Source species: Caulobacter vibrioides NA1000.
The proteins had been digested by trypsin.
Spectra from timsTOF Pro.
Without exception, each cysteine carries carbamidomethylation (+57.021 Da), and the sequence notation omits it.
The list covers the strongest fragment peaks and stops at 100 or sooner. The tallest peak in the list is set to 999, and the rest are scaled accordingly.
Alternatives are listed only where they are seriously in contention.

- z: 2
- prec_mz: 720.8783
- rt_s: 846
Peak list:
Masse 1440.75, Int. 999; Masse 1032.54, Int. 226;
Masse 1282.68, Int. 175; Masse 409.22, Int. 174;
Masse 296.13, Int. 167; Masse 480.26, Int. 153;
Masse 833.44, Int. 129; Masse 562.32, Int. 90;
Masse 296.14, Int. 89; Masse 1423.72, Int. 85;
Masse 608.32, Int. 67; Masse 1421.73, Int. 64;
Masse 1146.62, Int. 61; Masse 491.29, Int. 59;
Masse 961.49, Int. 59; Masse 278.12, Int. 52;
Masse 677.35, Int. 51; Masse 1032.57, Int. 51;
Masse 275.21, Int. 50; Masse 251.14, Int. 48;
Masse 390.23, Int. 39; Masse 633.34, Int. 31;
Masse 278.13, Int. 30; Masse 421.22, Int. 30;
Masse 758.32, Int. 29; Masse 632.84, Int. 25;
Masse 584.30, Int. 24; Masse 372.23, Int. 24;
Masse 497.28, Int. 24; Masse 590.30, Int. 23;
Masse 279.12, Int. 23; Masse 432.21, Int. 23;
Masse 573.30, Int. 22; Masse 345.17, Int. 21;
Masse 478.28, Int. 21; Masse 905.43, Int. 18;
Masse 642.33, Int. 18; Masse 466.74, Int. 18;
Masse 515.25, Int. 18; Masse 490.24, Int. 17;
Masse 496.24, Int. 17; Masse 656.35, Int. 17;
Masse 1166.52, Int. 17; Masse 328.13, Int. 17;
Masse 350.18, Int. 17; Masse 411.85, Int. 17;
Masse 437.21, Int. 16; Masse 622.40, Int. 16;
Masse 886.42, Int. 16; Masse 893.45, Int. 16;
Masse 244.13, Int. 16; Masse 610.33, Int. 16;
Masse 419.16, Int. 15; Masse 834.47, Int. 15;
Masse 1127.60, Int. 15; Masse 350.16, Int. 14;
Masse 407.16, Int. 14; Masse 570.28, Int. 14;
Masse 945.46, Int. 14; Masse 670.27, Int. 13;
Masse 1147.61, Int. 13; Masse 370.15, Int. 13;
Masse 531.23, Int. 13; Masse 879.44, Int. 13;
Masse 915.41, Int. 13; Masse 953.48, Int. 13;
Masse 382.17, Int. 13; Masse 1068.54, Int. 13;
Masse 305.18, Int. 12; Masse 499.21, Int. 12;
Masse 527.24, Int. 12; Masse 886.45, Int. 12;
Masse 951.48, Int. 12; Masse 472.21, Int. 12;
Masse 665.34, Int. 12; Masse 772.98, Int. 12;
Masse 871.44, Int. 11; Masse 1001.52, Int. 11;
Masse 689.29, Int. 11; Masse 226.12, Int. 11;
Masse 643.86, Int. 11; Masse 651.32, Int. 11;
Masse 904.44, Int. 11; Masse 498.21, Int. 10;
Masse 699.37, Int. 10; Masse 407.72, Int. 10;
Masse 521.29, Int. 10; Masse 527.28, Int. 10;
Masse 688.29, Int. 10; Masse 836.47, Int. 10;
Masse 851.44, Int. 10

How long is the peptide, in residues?
Its length is 14 residues.

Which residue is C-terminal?
K, lysine.

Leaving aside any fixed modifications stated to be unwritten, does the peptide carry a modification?
No modifications to list.

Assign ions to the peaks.
y2 +KK: 275.21
y3 +D: 390.23
y4 +T: 491.29
y5 +A: 562.32
y6 +D: 677.35
y8 +GV: 833.44
y9 +Q: 961.49
y10 +A: 1032.54
y11²⁺ +I: 573.30
y12 +H: 1282.68
b3 +SAH: 296.13
b4 +I: 409.22
b5 +A: 480.26
b6 +Q: 608.32
b7 +G: 665.34
b9 +VD: 879.44
y3-H2O: 372.23
y11-H2O: 1127.60
y12-H2O²⁺: 632.84
y12-NH3²⁺: 633.34
b3-H2O: 278.12
b6-H2O: 590.30
b10-H2O²⁺: 466.74
p: 1440.75
internal TDK: 345.17

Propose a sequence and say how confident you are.
SAHIAQGVDATDKK, very high